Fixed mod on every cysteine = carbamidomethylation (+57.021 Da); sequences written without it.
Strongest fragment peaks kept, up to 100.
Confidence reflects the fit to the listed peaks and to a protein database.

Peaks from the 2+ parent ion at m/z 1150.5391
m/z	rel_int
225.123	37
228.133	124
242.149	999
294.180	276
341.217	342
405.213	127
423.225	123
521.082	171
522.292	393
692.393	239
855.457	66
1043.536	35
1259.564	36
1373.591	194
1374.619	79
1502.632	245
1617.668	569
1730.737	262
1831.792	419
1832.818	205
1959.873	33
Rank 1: LQVQTLDENCDEYGIVEFK (prob. 99%)
Mods: only the fixed ones | Molecular formula: C100H154N24O36S | Backbone bonds with an ion: 13 of 18 | Measured neutral mass: 2299.064 Da
Marked peaks: 225.123 (b2-NH3); 228.133 (int(QV)); 242.149 (b2); 294.180 (y2); 341.217 (b3); 405.213 (y3-H2O); 423.225 (y3); 522.292 (y4); 692.393 (y6); 855.457 (y7); 1259.564 (y10); 1373.591 (y11); 1502.632 (y12); 1617.668 (y13); 1730.737 (y14); 1831.792 (y15); 1959.873 (y16)

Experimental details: Sample species: Pseudomonas putida KT2440. Sample conditions: strain: PaW85 (KT2440 isogenic); material: whole cells; genotype: rluA deletion; medium: M9 glucose + casamino acids; time: mid-log phase. Proteins were digested with trypsin. Instrument = LTQ Orbitrap XL.